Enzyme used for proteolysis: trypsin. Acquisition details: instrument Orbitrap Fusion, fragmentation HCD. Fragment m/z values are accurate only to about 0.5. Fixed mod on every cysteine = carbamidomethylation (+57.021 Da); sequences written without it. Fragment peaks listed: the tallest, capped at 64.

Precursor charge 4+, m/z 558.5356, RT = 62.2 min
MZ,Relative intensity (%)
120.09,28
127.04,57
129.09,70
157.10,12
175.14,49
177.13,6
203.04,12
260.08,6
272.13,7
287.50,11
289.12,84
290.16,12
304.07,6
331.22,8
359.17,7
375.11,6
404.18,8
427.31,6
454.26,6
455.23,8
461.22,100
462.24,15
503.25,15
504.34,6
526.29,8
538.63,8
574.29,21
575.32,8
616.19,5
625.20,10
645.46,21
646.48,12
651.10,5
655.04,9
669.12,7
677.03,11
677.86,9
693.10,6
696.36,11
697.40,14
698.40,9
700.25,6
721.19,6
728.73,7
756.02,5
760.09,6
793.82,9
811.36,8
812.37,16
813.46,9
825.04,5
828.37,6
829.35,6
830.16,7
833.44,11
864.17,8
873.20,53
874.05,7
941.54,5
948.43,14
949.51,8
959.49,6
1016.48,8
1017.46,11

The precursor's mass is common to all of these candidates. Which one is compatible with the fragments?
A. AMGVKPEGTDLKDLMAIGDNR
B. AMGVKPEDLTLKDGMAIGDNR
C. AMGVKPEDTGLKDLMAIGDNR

B

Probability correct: 99%
Fragment assignments:
- y_1-H2O, 157.10
- y_1, 175.14
- b_2, 203.04
- b_3, 260.08
- y_2-NH3, 272.13
- y_2, 289.12
- a_4, 331.22
- b_4, 359.17
- y_3, 404.18
- y_4, 461.22
- y_4 isotope, 462.24
- y_5, 574.29
- y_5 isotope, 575.32
- y_17^3, 625.20
- y_6, 645.46
- y_19^3, 677.03
- b_7-NH3, 696.36
- y_14^2, 760.09
- b_15^2, 793.82
- b_8-NH3, 811.36
- b_8, 828.37
- y_8, 833.44
- y_16^2, 873.20
- b_9, 941.54
- y_9, 948.43
- y_9 isotope, 949.51